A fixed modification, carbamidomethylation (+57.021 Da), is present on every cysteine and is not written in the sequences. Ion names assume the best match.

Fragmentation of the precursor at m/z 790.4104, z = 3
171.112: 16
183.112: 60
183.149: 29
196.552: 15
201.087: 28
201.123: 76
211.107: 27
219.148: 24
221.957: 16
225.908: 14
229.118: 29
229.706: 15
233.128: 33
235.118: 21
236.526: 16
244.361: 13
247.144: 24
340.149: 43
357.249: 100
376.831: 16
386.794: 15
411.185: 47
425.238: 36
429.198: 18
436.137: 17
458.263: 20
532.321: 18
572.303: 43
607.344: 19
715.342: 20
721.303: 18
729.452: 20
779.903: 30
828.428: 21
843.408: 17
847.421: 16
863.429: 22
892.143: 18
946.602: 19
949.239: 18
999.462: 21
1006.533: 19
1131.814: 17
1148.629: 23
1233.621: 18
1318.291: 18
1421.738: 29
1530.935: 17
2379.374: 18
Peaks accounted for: 171.112 [AV internal]; 201.087 [EA internal]; 201.123 [a2]; 211.107 [b2-H2O]; 229.118 [b2]; 235.118 [PH internal]; 340.149 [b3-H2O]; 357.249 [y3]; 411.185 [b4-H2O]; 429.198 [b4]; 729.452 [y7]; 779.903 [y14²⁺]; 828.428 [y15²⁺]; 863.429 [y16-NH3²⁺]; 1006.533 [y19²⁺]; 1148.629 [y11]; 1421.738 [y13]
Sequence: EVEAVVSPHCIFASNTSALPIK (confidence 90%)
Mods: only the fixed ones
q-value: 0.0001
Source protein: Trifunctional enzyme subunit alpha, mitochondrial (HADHA, A0A671Z208)
Protein's organism: Sparus aurata
Observed mass: 2368.209 Da
Order taken from the database: E1-V2, V5-S7, C10-I11, F12-N15, T16-L19, P20-K22

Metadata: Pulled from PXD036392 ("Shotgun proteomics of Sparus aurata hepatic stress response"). The analysed material came from Sparus aurata. Recorded for this sample: material: liver; trial: net handling; time: 45 days. Protease: trypsin. The mass spectrometer was Q Exactive.